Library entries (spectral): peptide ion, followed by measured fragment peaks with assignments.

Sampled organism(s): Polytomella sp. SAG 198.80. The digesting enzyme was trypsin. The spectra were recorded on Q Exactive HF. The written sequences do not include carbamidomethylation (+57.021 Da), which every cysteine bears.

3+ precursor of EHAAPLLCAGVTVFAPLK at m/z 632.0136
* 120.081/19 (imm(F))
* 129.102/7 (y1-H2O)
* 133.043/7 (imm(C(cam)))
* 136.075/6
* 147.113/8 (y1)
* 173.128/7
* 175.119/6
* 201.123/7
* 234.145/8
* 240.134/12 (internal AAP)
* 267.109/8 (b2)
* 332.194/11
* 338.145/11 (b3)
* 347.230/9
* 357.250/47 (y3)
* 391.174/10 (b4-H2O)
* 401.212/6
* 409.181/24 (b4)
* 418.242/11
* 426.163/11
* 428.288/17 (y4)
* 431.261/8
* 462.251/12
* 489.228/7
* 495.214/9
* 506.235/10 (b5)
* 529.289/11
* 559.272/14
* 561.328/9
* 572.767/8
* 575.352/33 (y5)
* 578.328/14
* 591.321/8 (a6)
* 601.312/7 (b6-H2O)
* 619.321/70 (b6)
* 646.309/7
* 662.370/20
* 679.373/7
* 699.330/8
* 704.415/8
* 708.342/11
* 717.346/13
* 732.405/54 (b7)
* 741.392/42
* 759.346/21
* 763.422/54
* 775.460/100 (y7)
* 783.406/11
* 786.375/11
* 801.421/16
* 821.377/11
* 856.414/44
* 892.437/13 (b8)
* 931.552/25 (y9)
* 961.457/13
* 979.463/20
* 988.408/32
* 1003.480/74
* 1005.467/53
* 1007.460/33
* 1015.448/41
* 1020.484/28 (b10)
* 1033.459/38
* 1104.541/24
Estimated confidence: almost certain

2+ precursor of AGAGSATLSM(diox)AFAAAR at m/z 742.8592
* 120.080/1 (imm(F))
* 136.075/1
* 171.112/2
* 173.128/2 (internal LS-CO)
* 175.118/3 (y1)
* 183.112/1 (internal LS-H2O)
* 201.123/2 (internal LS)
* 213.159/2
* 229.119/1
* 238.117/1
* 246.163/2
* 269.124/1
* 281.122/1
* 284.184/3
* 286.140/1
* 288.202/3
* 300.155/5
* 311.169/2
* 313.159/2
* 326.145/2 (b5-H2O)
* 344.155/2 (b5)
* 352.160/1
* 355.202/1
* 363.199/1
* 385.204/4
* 388.228/3 (y4)
* 397.180/3 (b6-H2O)
* 399.223/6
* 416.285/3
* 428.176/1
* 460.026/1
* 466.254/2
* 470.294/2
* 476.280/2
* 484.274/2
* 498.271/7
* 502.296/2
* 513.267/1
* 516.239/2 (b7)
* 526.765/2 (y10-H2O(2+))
* 531.309/2
* 535.238/5
* 572.269/2
* 584.260/2
* 606.330/6 (y6)
* 660.400/2
* 747.382/3
* 749.470/3
* 769.356/12 (y7)
* 774.400/31
* 821.407/3
* 856.394/90 (y8)
* 915.487/13
* 956.469/4
* 969.479/64 (y9)
* 985.522/18
* 1022.537/4
* 1052.521/17 (y10-H2O)
* 1070.516/100 (y10)
* 1141.562/72 (y11)
* 1156.504/25
* 1228.585/28 (y12)
* 1267.646/7
* 1285.603/28 (y13)
Estimated confidence: highly likely

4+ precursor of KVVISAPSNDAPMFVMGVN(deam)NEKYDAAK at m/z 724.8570
* 136.075/10 (imm(Y))
* 201.122/13 (y2-NH3)
* 229.101/12
* 249.159/12
* 376.167/17 (internal PMF)
* 414.160/22 (internal PSND)
* 475.238/11
* 485.194/11 (internal PSNDA)
* 499.334/10
* 506.250/12
* 527.242/10 (y9(2+))
* 567.271/12 (y5)
* 570.760/16
* 598.390/36 (b6)
* 599.829/18
* 605.295/20 (y11(2+))
* 617.322/11
* 670.807/33 (y12(2+))
* 684.333/9
* 689.369/11
* 704.370/11
* 714.419/18
* 720.345/15 (y13(2+))
* 746.329/10
* 777.355/18
* 782.462/11 (b8)
* 791.430/14
* 793.873/26 (y14(2+))
* 802.455/42
* 824.407/10 (y7)
* 834.401/15
* 850.873/11 (y15-NH3(2+))
* 859.393/19 (y15(2+))
* 886.415/28
* 890.491/30
* 895.571/35
* 907.913/38 (y16(2+))
* 913.923/18
* 931.482/23
* 933.480/14
* 938.453/32 (y8)
* 943.451/10 (y17(2+))
* 969.480/14
* 971.454/24 (b19-NH3(2+))
* 979.467/10
* 987.521/53
* 1001.055/42
* 1003.574/17
* 1011.538/22 (b10)
* 1019.514/17
* 1032.610/35
* 1043.466/14
* 1053.478/100 (y9)
* 1056.498/19
* 1065.552/11 (b11-NH3)
* 1076.523/85
* 1082.569/37 (b11)
* 1101.598/11
* 1140.516/92
* 1152.544/20 (y10)
* 1198.649/92
* 1209.568/80 (y11)
* 1219.512/24
* 1340.600/83 (y12)
Estimated confidence: highly likely
Next best: KVVISAPSNDAPMFVMGVNN(deam)EKYDAAK | less likely